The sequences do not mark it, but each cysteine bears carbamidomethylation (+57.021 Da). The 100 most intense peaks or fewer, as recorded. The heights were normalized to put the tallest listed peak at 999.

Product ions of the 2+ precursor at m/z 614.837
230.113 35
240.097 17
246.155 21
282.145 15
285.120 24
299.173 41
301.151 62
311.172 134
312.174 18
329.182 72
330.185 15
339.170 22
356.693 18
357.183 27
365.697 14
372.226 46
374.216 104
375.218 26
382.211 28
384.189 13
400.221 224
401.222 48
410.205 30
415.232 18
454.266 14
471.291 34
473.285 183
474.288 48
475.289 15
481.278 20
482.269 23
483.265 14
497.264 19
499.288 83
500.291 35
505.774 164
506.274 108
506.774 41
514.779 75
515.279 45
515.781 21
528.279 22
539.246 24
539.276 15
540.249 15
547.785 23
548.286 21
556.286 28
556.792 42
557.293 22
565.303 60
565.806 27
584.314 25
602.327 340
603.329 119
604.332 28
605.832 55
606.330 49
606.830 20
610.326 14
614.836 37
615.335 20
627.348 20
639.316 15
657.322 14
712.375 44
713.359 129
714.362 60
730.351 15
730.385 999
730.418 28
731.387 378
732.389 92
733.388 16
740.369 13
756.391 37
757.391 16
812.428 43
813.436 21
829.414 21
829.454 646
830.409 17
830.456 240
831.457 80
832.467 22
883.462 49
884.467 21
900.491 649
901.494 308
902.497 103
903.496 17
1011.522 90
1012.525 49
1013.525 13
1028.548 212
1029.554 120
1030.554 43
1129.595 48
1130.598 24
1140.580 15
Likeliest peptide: VTQAVQEVQAR [99%]
Mods: none; Chemical formula: C51H89N17O18; Theoretical neutral mass: 1227.6571 Da; Bond coverage: 9 of 10; Neutral mass: 1227.659 Da; Order not shown by the fragments: A10-R11
Assigned peaks:
230.113 → internal TQ
246.155 → y2
299.173 → internal QAV
301.151 → internal TQA
311.172 → b3-H2O
312.174 → b3-H2O isotope
329.182 → b3
330.185 → b3 isotope
356.693 → y6-H2O 2+
365.697 → y6 2+
372.226 → a4
374.216 → y3
375.218 → y3 isotope
382.211 → b4-H2O
400.221 → b4
401.222 → b4 isotope
415.232 → y7 2+
471.291 → a5
473.285 → y4
474.288 → y4 isotope
475.289 → y4 2nd isotope
481.278 → b5-H2O
499.288 → b5
500.291 → b5 isotope
505.774 → y9-H2O 2+
506.274 → y9-H2O 2+ isotope
506.774 → y9-H2O 2+ 2nd isotope
514.779 → y9 2+
515.279 → y9 2+ isotope
515.781 → y9 2+ 2nd isotope
556.792 → y10-NH3 2+
557.293 → y10-NH3 2+ isotope
565.303 → y10 2+
565.806 → y10 2+ isotope
584.314 → y5-H2O
602.327 → y5
603.329 → y5 isotope
604.332 → y5 2nd isotope
605.832 → parent-H2O 2+
606.330 → parent-H2O 2+ isotope
606.830 → parent-H2O 2+ 2nd isotope
610.326 → b6-NH3
614.836 → parent 2+
615.335 → parent 2+ isotope
627.348 → b6
712.375 → y6-H2O
713.359 → y6-NH3
714.362 → y6-NH3 isotope
730.385 → y6
731.387 → y6 isotope
732.389 → y6 2nd isotope
733.388 → y6 3rd isotope
756.391 → b7
757.391 → b7 isotope
812.428 → y7-NH3
813.436 → y7-NH3 isotope
829.454 → y7
830.456 → y7 isotope
831.457 → y7 2nd isotope
832.467 → y7 3rd isotope
883.462 → y8-NH3
884.467 → y8-NH3 isotope
900.491 → y8
901.494 → y8 isotope
902.497 → y8 2nd isotope
903.496 → y8 3rd isotope
1011.522 → y9-NH3
1012.525 → y9-NH3 isotope
1013.525 → y9-NH3 2nd isotope
1028.548 → y9
1029.554 → y9 isotope
1030.554 → y9 2nd isotope
1129.595 → y10
1130.598 → y10 isotope

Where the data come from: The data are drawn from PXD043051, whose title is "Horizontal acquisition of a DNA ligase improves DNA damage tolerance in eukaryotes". The origin of the sample is Adineta vaga. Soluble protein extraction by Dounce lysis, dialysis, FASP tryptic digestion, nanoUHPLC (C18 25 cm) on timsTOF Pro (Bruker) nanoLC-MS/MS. Sample conditions: material: whole animal soluble protein extract. Digestion was done with trypsin. Acquired on timsTOF Pro.